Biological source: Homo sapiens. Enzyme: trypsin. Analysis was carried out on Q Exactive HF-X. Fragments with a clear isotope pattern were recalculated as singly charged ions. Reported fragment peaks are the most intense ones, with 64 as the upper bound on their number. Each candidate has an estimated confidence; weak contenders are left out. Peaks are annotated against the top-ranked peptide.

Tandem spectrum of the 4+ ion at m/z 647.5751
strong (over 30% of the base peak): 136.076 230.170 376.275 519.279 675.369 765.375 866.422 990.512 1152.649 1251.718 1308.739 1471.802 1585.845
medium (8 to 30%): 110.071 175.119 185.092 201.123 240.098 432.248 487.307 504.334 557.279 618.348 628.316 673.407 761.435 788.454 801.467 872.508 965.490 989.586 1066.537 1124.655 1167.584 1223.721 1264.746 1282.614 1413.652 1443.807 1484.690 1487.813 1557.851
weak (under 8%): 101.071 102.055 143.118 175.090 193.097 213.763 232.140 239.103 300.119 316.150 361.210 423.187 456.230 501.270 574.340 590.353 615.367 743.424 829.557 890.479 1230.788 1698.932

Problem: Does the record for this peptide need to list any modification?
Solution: Yes. To be listed: a TMT 6/10/11-plex tag on the N-terminus.

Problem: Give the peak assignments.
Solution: 175.119 (y1), 232.140 (y2), 456.230 (y4), 557.279 (y5), 628.316 (y6), 765.375 (y7), 866.422 (y8), 965.490 (y9), 1066.537 (y10), 1167.584 (y11), 1282.614 (y12), 1413.652 (y13), 1484.690 (y14), 361.210 (b1), 432.248 (b2), 519.279 (b3), 618.348 (b4), 675.369 (b5), 788.454 (b6), 990.512 (b8), 501.270 (b3-H2O), 590.353 (a4), 316.150 (internal-LSD), 110.071 (imm(H)), 230.170 (whole tag)

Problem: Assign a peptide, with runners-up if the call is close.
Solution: [TMT6plex]-MASVGLSDIAMDTTVTHATSHGR
Assignment confidence: very strong, 99%

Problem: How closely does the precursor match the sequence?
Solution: Computed m/z 647.5756, giving -0.8 ppm error.

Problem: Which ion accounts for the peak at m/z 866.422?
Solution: The peak at m/z 866.422 is the ion y8, which here means the last 8 residues (THATSHGR), charge 1+.